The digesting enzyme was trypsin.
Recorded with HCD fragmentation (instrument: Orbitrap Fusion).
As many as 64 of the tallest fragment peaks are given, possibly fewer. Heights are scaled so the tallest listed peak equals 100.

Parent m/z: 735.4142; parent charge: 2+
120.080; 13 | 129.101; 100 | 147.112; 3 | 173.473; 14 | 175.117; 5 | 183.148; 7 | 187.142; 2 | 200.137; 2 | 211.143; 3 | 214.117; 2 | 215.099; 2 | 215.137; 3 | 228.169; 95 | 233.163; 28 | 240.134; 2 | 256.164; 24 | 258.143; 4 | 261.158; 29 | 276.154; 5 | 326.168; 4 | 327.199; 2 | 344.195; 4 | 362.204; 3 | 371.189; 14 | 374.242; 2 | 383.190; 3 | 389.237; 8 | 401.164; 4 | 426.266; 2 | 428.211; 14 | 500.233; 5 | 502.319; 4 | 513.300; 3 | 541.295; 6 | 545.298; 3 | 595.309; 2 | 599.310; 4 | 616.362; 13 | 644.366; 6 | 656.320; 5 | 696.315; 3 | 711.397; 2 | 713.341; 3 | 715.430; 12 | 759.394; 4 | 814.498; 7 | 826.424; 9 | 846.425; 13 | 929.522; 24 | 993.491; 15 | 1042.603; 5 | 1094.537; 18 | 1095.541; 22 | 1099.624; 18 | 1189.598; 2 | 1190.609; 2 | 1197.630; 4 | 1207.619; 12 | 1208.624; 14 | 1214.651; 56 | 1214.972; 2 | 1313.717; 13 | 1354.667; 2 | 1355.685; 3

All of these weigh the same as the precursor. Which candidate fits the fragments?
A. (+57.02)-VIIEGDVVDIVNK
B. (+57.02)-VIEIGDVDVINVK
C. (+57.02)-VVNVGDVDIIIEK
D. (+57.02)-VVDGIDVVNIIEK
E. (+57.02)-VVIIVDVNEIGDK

Option D, (+57.02)-VVDGIDVVNIIEK. Series b and y, matched ions: 3 for A, 2 for B, 7 for C, 17 for D and 4 for E.

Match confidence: fairly confident, 85%
Fragment annotation: 129.101 -> a1 | 228.169 -> a2 | 1214.651 -> y11 | 256.164 -> b2 | 929.522 -> y8 | 1099.624 -> y10 | 428.211 -> b4 | 371.189 -> b3 | 616.362 -> y5 | 1313.717 -> y12 | 715.430 -> y6 | 389.237 -> y3 | 814.498 -> y7 | 541.295 -> b5 | 656.320 -> b6 | 276.154 -> y2 | 1042.603 -> y9 | 258.143 -> y2-H2O | 502.319 -> y4 | 401.164 -> DGID internal | 1197.630 -> y11-NH3 | 147.112 -> y1 | 513.300 -> a5 | 327.199 -> VNI internal | 426.266 -> VVNI internal | 214.117 -> VN internal | 215.099 -> VD internal